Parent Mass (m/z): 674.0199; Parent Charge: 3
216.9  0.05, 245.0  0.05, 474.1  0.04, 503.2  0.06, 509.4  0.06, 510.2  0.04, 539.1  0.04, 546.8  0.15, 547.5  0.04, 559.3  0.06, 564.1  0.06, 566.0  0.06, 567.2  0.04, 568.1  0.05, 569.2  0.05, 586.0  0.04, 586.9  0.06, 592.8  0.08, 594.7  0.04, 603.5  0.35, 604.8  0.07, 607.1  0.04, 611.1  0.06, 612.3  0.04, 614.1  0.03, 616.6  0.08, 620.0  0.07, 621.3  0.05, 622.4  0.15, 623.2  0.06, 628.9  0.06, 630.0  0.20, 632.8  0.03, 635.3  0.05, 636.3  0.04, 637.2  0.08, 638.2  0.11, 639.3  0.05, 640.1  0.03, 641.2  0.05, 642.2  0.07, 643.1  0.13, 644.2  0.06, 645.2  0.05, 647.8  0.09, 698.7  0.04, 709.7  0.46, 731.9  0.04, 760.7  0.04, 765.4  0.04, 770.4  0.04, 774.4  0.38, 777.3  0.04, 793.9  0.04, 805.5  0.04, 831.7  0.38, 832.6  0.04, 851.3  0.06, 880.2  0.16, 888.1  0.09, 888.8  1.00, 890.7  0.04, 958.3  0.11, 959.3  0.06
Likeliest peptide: DENDEVLLSGFGRKGKAKG (0.90)
Mods: none
Calculated mass: 2019.0385 Da
Precursor mass error: -0.3 ppm
Backbone bonds with an ion: 6 of 18
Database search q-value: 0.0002
Taxon: Schizosaccharomyces pombe
Residues the ladder does not order: D1-E2, V6-L7, S9-G19
Annotation:
| m/z | ion |
|---|---|
| 245.0 | b2 |
| 474.1 | b4 |
| 546.8 | y11^2+ |
| 603.5 | y12^2+ |
| 630.0 | b12-H2O^2+ or y18-H2O^3+ |
| 643.1 | b18-H2O^3+ |
| 709.7 | y14^2+ |
| 774.4 | y15^2+ |
| 831.7 | y16^2+ |
| 888.8 | y17^2+ |

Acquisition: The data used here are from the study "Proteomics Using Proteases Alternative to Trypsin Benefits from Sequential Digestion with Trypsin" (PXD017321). Sample from Schizosaccharomyces pombe OY26. Conditions of this sample: strain: oy26; material: whole cell lysate; extract: in-gel digest with AspN. Peptides were generated by digestion with Asp-N. Data were collected with CID fragmentation on LTQ Orbitrap Elite. The fragment scans are low resolution (about ±0.5 m/z).